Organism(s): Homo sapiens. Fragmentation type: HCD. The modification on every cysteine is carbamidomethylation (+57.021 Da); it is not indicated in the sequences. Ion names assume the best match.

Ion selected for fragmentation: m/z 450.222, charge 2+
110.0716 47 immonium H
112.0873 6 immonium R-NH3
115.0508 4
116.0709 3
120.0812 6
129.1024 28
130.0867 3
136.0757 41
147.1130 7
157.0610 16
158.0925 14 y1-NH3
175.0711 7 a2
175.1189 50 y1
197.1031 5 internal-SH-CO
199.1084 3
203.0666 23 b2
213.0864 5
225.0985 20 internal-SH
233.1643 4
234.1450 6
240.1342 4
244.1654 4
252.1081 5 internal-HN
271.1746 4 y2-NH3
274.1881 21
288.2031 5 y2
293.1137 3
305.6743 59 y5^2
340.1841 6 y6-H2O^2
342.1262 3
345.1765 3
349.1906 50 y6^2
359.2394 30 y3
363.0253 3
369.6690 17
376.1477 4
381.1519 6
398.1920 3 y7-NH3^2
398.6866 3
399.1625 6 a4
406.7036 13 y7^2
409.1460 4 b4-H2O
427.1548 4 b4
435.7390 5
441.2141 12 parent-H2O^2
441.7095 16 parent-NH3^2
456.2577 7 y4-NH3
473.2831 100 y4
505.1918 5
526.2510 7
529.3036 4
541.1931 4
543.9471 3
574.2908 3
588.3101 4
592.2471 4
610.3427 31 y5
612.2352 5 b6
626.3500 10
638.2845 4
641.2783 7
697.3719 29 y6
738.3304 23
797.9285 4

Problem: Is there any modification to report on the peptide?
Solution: No.

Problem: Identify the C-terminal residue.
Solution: Arginine, i.e. R.

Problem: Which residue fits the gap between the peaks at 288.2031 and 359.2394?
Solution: Observed 71.0363, residue mass 71.0371, matched to alanine (A).

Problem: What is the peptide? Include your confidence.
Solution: SDSHNALR
Probability: 0.99
Alternative assignments: -
Likely also present: YPDYESK, 2+, precursor 451.20. Ions: 147.1130 [y1] | 234.1450 [y2] | 376.1477 [b3] | 526.2510 [y4] | 641.2783 [y5] | 738.3304 [y6]